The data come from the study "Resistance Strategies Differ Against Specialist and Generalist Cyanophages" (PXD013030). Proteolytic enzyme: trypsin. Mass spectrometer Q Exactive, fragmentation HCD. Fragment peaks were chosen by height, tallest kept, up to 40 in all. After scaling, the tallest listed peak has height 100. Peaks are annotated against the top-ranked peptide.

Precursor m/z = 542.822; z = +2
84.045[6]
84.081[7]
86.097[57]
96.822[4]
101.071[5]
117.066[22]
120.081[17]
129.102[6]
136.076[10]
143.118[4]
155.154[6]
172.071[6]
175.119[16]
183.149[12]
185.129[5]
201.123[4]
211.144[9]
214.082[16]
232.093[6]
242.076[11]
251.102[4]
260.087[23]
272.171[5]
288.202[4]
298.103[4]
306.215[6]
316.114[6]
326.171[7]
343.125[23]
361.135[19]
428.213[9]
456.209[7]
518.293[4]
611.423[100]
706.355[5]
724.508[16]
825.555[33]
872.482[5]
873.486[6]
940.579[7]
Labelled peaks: 175.119 y1 | 288.202 y2 | 611.423 y5 | 306.215 y5++ | 724.508 y6 | 825.555 y7 | 940.579 y8 | 260.087 b2 | 361.135 b3 | 242.076 b2-H2O | 343.125 b3-H2O | 456.209 b4-H2O | 117.066 a1 | 232.093 a2 | 183.149 int LP-CO | 211.144 int LP | 86.097 L/I immonium
First choice: [+57.0215]-SDTLPLLLR
Confidence in the match: 0.85
Modified residues: carbamidomethylation on the N-terminus; Formula: C48H85N13O15; Bond coverage: 6 of 8; Measured neutral mass: 1083.629 Da; Order not shown by the fragments: P5-L7